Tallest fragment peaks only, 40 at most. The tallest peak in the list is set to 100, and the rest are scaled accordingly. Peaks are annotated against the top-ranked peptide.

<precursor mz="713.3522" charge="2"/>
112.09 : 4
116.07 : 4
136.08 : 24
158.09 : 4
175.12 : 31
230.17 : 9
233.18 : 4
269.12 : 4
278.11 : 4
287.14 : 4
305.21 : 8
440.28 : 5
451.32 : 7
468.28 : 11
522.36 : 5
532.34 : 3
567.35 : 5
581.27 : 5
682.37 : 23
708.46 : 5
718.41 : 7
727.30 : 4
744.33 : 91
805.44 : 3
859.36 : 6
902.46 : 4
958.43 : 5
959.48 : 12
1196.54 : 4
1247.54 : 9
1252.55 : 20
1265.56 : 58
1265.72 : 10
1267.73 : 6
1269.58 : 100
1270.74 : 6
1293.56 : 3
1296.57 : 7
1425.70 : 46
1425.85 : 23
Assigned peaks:
- 175.12: y1+
- 581.27: y5+
- 744.33: y6+
- 859.36: y7+
- 958.43: y8+
- 468.28: b1+
- 567.35: b2+
- 682.37: b3+
- 902.46: b5+
- 959.48: b6+
- 158.09: y1-NH3+
- 287.14: y2-NH3+
- 727.30: y6-NH3+
- 440.28: a1+
- 1425.70: precursor+
- 278.11: internal YGG
- 112.09: immonium R-NH3
- 136.08: immonium Y
- 305.21: whole tag
Best candidate: (+304.21)-YVDYGGYER
Confidence in the match: high, 99%
PTMs: a TMTpro tag on the N-terminus; Formula: C59[13C]7H93N13[15N]2O20; Monoisotopic mass: 1424.6897 Da; Error: +0.1 ppm; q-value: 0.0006; Source protein: A-kinase anchor protein 1, mitochondrial (AKAP1, A0A9F2QA03); Protein positions: 760-768; Species: Python bivittatus; Measured neutral mass: 1424.690 Da

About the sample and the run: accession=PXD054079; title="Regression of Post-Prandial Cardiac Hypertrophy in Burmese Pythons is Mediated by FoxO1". Sample from Python bivittatus. Conditions of this sample: material: heart ventricle tissue; mixed: pooled feeding timepoints (TMT multiplex). Enzymatic digestion was performed using trypsin. Which instrument? Q Exactive HF-X. Processing: isotope clusters collapsed and converted to charge 1; other peaks left as measured.